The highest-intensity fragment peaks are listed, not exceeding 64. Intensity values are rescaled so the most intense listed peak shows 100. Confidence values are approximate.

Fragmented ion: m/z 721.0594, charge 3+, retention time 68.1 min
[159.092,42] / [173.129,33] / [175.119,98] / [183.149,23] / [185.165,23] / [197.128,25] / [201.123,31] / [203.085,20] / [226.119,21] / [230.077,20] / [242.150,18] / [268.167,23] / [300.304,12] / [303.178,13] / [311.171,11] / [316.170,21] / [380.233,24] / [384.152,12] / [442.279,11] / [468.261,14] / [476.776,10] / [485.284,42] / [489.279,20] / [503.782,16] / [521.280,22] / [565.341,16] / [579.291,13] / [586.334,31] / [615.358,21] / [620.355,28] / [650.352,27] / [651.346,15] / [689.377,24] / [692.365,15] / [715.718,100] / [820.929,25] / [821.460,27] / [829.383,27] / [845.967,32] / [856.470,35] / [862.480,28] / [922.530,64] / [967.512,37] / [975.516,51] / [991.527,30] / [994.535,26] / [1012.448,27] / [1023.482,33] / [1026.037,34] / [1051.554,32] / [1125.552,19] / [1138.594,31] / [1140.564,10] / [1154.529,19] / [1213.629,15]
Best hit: RANRLLNNAFEELVAFQR (confidence 0.99)
PTMs: none | Calculated mass: 2160.1552 Da | Mass error: +0.5 ppm | Backbone bonds with an ion: 10 of 17 | Taxon: Mus musculus | Measured neutral mass: 2160.156 Da | Residues the ladder does not order: R1-A2, N3-N8, E12-L13
Annotation: 175.119 y1; 303.178 y2; 468.261 b8-NH3 2+; 476.776 b8 2+; 503.782 b9-NH3 2+; 521.280 y4; 620.355 y5; 650.352 b11 2+; 856.470 b15 2+; 862.480 y7; 967.512 y16 2+; 991.527 y8; 994.535 y17-NH3 2+; 1138.594 y9

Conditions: The sample was taken from Mus musculus. The sample: material: nuclear extract; extract: GFP-trap immunoprecipitate. The digestion used trypsin. Tandem mass spectra were obtained on Q Exactive HF-X by means of HCD fragmentation.